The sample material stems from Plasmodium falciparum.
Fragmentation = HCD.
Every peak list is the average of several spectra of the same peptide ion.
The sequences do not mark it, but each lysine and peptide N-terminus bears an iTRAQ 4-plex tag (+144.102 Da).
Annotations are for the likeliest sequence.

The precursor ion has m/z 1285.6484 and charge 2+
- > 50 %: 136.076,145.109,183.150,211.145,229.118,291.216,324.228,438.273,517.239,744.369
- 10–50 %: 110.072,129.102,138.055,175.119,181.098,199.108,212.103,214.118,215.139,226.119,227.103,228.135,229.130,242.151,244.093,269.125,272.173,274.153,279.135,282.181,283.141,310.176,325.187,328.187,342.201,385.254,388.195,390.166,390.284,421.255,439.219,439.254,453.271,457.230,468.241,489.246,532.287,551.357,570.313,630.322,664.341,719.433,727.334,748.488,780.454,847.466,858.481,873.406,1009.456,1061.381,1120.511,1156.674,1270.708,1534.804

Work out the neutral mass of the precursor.
2569.282 Da, i.e. (m/z − 1.00728) × 2.

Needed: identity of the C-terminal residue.
Arginine, R.

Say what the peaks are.
136.076 = imm. Y, 145.109 = tag ion, 175.119 = y1, 272.173 = y2, 274.153 = b1, 282.181 = int ALP, 325.187 = int NPI, 342.201 = int IVE, 385.254 = y3, 388.195 = b2, 439.254 = int PIVE, 489.246 = a3, 517.239 = b3, 630.322 = b4, 727.334 = b5-NH3, 744.369 = b5, 847.466 = y7, 873.406 = b6, 1120.511 = b8-NH3, 1156.674 = y10, 1270.708 = y11, 1534.804 = y13

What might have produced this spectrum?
{"ENELNEYTYNPIVEYVALPR": "firm, 99%"}

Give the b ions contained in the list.
b1, b2, b3, b4, b5 and b6.

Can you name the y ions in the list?
y1, y2, y3, y7, y10, y11 and y13.